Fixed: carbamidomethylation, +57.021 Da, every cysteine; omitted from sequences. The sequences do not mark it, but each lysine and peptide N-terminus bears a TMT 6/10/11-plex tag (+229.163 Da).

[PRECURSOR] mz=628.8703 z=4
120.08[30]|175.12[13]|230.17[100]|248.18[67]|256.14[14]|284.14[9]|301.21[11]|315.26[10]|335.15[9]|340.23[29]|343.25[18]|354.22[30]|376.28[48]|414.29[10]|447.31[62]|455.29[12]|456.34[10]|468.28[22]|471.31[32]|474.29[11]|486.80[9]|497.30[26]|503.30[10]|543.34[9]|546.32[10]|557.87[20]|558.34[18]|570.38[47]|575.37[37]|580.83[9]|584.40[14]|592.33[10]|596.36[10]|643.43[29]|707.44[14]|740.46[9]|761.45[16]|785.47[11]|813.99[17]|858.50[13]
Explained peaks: 230.17 (whole tag), 447.31 (y2), 376.28 (y1), 570.38 (b4), 575.37 (y3), 120.08 (F immonium), 354.22 (b5 2+), 468.28 (b7 2+), 343.25 (b1), 761.45 (y4), 707.44 (b5), 256.14 (PW-CO internal), 858.50 (y5), 455.29 (b9 3+), 474.29 (b10 3+), 456.34 (b2), 503.30 (b11 3+), 315.26 (a1), 284.14 (PW internal)
What it could be:
  ILGGHLDAKGSFPWQAK [99%]
Mods: only the fixed ones
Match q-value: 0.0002
Order not fixed by the main ion series: L6-D7, A8-K9

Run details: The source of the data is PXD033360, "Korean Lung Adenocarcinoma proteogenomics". Organism(s): Homo sapiens. Sample details: material: lung tissue; clinical group: never-smoker lung adenocarcinoma without EGFR or ALK alteration; extract: tryptic peptides, high-pH reversed-phase fraction, global proteome; fraction: 4. The digestion used trypsin. Fragment spectra were generated by HCD and measured on Q Exactive.